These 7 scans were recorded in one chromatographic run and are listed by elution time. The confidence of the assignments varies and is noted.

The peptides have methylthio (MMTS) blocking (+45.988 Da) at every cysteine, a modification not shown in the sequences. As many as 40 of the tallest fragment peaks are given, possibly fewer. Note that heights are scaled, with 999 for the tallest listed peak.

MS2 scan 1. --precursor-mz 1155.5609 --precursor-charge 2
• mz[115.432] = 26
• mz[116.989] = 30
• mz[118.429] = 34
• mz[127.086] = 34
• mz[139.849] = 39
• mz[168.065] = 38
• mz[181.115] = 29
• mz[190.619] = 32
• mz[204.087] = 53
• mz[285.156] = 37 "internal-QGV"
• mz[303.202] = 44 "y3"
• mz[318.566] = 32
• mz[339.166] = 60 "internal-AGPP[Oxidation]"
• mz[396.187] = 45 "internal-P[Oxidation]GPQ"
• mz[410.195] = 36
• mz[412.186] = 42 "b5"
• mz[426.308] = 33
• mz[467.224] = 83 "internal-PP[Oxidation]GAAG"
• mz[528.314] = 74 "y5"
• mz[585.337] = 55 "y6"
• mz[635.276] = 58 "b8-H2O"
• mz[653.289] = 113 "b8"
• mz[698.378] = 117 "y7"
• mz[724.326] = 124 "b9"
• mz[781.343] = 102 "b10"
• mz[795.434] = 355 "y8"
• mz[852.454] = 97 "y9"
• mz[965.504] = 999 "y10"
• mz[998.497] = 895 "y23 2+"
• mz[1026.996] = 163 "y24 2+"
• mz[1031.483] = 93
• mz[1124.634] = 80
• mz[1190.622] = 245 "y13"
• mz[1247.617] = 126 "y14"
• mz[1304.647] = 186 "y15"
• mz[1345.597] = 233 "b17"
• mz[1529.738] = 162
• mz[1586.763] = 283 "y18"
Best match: GEAGPP[Oxidation]GAAGPQGGPGAP[Oxidation]GPP[Oxidation]GPQGVK (leaning)
Observed mass: 2309.107 Da

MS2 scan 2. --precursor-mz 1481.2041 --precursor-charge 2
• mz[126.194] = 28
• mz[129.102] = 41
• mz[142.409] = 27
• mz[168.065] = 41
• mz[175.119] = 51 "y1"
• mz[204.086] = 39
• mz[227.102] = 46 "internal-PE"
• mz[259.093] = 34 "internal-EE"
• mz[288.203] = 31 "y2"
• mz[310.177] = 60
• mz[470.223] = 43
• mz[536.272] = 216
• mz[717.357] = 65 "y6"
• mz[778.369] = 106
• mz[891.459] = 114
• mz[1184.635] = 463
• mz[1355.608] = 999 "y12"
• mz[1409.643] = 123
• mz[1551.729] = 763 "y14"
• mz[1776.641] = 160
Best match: LLSQEEGEYFNVPVPPEGEEGNEELR selected as M+1 (tentative)
Observed mass: 2960.394 Da (M+1 peak)

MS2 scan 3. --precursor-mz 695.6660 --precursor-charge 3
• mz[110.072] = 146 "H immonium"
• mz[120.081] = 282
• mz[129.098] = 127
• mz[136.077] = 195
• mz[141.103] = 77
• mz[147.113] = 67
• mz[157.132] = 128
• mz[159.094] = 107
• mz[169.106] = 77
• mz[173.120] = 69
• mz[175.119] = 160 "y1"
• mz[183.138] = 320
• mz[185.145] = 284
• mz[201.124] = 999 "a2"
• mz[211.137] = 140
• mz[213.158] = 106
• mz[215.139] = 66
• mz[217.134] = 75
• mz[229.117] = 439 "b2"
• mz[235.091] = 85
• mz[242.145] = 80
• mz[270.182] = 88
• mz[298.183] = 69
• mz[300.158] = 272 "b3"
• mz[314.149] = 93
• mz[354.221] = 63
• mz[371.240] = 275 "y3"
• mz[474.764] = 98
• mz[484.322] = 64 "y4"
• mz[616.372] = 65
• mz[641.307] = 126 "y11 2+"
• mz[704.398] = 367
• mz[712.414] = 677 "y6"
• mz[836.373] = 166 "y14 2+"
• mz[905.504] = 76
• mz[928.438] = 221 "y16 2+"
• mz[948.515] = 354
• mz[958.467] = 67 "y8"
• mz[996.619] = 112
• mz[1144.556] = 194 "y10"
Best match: DIAILQCHGEMDPMIPVR selected as M+1 (confident)
From protein: palmitoyl-protein hydrolase (LYPLA2, A0A8V0YRM3)
Observed mass: 2083.976 Da (M+1 peak)

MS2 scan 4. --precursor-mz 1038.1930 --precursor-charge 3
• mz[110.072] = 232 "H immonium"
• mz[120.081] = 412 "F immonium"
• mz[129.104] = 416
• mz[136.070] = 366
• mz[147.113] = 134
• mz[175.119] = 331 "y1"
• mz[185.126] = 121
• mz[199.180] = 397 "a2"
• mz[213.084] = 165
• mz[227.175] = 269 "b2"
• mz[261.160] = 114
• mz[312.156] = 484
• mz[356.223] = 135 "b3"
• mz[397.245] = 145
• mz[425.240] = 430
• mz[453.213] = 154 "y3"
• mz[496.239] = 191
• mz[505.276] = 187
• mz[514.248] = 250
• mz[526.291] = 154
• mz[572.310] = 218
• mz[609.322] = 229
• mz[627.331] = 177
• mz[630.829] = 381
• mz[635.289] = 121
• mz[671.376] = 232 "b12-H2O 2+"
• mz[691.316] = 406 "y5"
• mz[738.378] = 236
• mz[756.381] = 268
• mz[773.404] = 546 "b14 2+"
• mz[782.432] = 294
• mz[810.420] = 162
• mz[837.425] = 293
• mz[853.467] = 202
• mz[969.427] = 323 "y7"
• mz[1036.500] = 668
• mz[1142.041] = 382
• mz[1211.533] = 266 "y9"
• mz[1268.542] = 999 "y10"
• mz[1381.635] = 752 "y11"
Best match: LLEMNLIHAPQVADAILGNQMFTHYDR selected as M+2 (fairly confident)
From protein: Clathrin heavy chain (CLTCL1, A0A8V1A986)
Observed mass: 3111.557 Da (M+2 peak)

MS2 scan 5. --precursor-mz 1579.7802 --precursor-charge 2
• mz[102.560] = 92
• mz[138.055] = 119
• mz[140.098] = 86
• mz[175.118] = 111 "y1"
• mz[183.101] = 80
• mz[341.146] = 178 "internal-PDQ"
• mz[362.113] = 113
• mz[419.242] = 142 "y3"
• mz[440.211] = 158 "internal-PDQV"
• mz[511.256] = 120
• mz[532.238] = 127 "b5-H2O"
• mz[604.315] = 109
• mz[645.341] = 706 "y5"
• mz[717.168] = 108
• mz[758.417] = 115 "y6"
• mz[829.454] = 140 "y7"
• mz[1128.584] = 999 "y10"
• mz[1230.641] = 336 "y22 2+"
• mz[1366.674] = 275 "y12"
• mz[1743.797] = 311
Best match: TVFDSFPDQVAIQLNDTHPAMAIPELMR selected as M+2 (fairly confident)
Observed mass: 3157.546 Da (M+2 peak)

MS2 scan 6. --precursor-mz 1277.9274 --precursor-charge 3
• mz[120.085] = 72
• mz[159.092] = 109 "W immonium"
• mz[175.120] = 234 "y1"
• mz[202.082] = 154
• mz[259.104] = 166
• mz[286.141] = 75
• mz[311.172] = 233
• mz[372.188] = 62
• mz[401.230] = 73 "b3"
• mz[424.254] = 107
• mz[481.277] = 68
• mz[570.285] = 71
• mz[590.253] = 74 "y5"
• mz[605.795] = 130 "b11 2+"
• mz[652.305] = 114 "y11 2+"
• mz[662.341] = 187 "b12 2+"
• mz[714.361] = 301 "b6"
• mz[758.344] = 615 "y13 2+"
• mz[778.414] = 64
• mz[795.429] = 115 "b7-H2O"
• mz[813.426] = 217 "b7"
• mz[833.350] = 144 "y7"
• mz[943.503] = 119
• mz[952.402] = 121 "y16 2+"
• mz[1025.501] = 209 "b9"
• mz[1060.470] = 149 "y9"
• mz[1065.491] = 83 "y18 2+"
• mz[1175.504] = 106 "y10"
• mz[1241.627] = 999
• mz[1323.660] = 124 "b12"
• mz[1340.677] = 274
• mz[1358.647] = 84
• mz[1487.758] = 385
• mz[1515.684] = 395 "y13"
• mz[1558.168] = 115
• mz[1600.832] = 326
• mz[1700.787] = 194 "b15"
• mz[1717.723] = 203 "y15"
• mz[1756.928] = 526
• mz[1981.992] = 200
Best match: IMRPTDVPDQGLLCDLLWSDPDKDVQGWGENDR selected as M+2 (confident)
From protein: Serine/threonine-protein phosphatase (PPP1CA, A0A8V0ZWA8)
Observed mass: 3830.760 Da (M+2 peak)

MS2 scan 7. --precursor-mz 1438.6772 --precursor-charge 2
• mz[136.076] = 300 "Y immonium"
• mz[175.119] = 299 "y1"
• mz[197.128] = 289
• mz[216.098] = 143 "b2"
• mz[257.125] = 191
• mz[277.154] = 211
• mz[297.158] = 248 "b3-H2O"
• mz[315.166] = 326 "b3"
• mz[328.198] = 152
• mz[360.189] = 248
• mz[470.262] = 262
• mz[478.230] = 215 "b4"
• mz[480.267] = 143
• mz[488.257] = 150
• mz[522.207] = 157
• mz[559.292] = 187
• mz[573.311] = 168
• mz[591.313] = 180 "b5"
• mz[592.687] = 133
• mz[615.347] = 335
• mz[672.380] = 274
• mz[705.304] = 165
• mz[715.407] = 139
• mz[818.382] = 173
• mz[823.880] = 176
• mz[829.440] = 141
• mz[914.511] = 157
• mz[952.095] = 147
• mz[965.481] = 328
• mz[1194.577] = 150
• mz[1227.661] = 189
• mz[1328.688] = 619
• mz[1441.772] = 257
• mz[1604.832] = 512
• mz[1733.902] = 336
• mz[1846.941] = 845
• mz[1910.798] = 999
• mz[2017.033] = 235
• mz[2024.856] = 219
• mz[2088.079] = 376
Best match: NTVYLLFNPWCEGDIVFLSNEAER selected as M+1 (fairly confident)
From protein: Protein-glutamine gamma-glutamyltransferase 4 (TGM4, A0A1D5P5P9)
Observed mass: 2875.340 Da (M+1 peak)

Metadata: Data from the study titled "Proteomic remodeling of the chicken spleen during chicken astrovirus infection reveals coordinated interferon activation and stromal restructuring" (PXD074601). The origin of the sample is Gallus gallus. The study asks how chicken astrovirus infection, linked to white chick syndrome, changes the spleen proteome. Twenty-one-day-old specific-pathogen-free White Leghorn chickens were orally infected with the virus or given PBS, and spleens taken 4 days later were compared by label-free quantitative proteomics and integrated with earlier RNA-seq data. The sample: strain: specific-pathogen-free White Leghorn; material: spleen; time: 4 days post-infection. Proteolysis was carried out with trypsin. The instrument used was Q Exactive.